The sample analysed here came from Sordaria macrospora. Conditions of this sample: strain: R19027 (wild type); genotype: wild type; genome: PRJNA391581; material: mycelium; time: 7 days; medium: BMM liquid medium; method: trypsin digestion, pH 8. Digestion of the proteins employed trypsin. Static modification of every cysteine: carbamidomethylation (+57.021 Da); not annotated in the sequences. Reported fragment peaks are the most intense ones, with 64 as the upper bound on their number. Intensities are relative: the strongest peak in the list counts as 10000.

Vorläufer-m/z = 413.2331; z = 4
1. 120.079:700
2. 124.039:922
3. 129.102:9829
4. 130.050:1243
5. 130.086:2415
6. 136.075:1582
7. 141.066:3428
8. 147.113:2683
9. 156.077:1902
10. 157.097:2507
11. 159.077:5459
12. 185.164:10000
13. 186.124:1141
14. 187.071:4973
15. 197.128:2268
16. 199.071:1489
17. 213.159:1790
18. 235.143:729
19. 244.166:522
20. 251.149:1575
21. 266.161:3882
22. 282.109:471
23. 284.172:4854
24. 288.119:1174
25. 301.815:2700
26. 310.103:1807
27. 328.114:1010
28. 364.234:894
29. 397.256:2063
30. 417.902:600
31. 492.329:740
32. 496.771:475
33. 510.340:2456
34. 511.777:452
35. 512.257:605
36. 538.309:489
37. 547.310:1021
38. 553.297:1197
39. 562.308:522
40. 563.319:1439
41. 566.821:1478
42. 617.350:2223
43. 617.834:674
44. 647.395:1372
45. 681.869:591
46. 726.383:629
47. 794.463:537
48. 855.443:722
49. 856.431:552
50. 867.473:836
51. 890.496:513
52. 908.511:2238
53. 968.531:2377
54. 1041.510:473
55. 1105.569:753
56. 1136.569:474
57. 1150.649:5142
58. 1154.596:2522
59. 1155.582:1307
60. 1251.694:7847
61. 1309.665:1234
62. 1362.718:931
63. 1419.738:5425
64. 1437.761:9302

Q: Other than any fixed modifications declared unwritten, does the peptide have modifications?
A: Negative.

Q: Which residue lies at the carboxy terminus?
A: Residue: lysine (K).

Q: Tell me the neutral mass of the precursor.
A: With 1.00728 as the proton mass, (m/z − 1.00728) × 4 = 1648.903 Da.

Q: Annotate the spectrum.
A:
147.113: y1
284.172: y2
397.256: y3
510.340: y4
647.395: y5
794.463: y6
908.511: y7
547.310: y9^2+
1150.649: y10
1251.694: y11
417.902: y11^3+
1437.761: y13
213.159: b2
129.102: y1-18
130.086: y1-17
266.161: y2-18
492.329: y4-18
617.350: y11-18^2+
617.834: y11-17^2+
1362.718: y12-18
681.869: y12-18^2+
1419.738: y13-18
185.164: a2
141.066: int(TG-18)
157.097: int(VG)
159.077: int(TG)
186.124: int(GK)
187.071: int(GE)
251.149: int(HL)
288.119: int(GET)
364.234: int(HLI)
120.079: imm F

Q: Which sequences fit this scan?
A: IVGETGGKNFHLIHK - very strong, 99%

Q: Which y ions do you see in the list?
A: y1, y2, y3, y4, y5, y6, y7, y9, y10, y11 and y13.

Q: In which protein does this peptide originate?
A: Multifunctional fusion protein (SMACR_02805, A0A8S9A1V2), residues 343 to 357.